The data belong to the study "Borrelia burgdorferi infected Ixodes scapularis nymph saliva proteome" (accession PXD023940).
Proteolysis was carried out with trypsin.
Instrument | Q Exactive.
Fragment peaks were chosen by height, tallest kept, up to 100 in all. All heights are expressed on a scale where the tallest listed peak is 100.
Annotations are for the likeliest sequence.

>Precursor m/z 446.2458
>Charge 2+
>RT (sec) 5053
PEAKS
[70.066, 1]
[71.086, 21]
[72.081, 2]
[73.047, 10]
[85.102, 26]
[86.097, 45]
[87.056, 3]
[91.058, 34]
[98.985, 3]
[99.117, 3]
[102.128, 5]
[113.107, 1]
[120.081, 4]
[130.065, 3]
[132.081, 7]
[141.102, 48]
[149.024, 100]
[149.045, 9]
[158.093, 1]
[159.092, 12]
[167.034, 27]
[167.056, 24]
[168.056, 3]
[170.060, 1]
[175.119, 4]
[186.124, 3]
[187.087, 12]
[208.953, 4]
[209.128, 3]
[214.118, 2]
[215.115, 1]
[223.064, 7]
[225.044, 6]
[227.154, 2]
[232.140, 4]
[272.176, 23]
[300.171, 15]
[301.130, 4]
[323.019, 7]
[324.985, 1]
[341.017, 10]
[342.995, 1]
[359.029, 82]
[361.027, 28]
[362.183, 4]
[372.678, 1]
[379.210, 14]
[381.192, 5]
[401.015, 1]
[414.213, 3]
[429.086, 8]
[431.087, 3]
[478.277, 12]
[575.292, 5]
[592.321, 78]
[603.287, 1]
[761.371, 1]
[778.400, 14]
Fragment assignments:
175.12: y1
232.14: y2
379.21: y3
478.28: y4
592.32: y5
778.40: y6
300.17: b2
414.21: b3
158.09: y1-17
215.12: y2-17
362.18: y3-17
575.29: y5-17
761.37: y6-17
381.19: y6-17^2
272.18: a2
72.08: Imm-V
86.10: Imm-L/I
87.06: Imm-N
120.08: Imm-F
159.09: Imm-W
Peptide candidates:
1. LWNVFGR 0.99
Modified residues: none; Molecular formula: C43H62N12O9; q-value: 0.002; Observed mass: 890.477 Da; Order not fixed by the main ion series: none